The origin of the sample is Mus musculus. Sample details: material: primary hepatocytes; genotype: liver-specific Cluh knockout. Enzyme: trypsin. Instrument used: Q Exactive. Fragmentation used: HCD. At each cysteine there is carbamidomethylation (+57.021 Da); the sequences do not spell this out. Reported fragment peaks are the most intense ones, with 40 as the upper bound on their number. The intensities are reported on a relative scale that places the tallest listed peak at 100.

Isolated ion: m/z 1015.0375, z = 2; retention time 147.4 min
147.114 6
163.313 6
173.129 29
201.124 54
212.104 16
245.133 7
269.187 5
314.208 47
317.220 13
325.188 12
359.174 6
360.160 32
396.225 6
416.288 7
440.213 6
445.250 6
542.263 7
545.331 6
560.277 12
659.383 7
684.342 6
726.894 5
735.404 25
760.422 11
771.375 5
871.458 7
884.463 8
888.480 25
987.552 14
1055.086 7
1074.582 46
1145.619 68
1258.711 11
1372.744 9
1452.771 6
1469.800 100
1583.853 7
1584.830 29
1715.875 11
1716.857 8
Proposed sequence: TVLMN[Deamidated]PNIASVQTNEVGLK, 99%
Modified residues: deamidation on N5
Chemical formula: C87H149N23O30S
Precursor mass error: +2.1 ppm
Explained intensity: 93%
Bonds covered: 15 of 18
Taxon: Mus musculus
Precursor neutral mass: 2028.060 Da
Residues whose order the peaks leave open: T1-V2, T13-N14, G17-L18
Fragment annotation: 147.114 (y1), 317.220 (y3), 416.288 (y4), 545.331 (y5), 760.422 (y7), 888.480 (y8), 987.552 (y9), 1074.582 (y10), 1145.619 (y11), 1258.711 (y12), 1372.744 (y13), 1469.800 (y14), 735.404 (y14²⁺), 1584.830 (y15), 1715.875 (y16), 201.124 (b2), 314.208 (b3), 445.250 (b4), 560.277 (b5), 771.375 (b7), 884.463 (b8), 871.458 (y8-NH3), 1452.771 (y14-NH3), 726.894 (y14-NH3²⁺), 542.263 (b5-H2O), 173.129 (a2), 212.104 (int PN), 245.133 (int LM), 325.188 (int PNI), 360.160 (int LMN[Deamidated]), 396.225 (int PNIA), 440.213 (int N[Deamidated]PNI)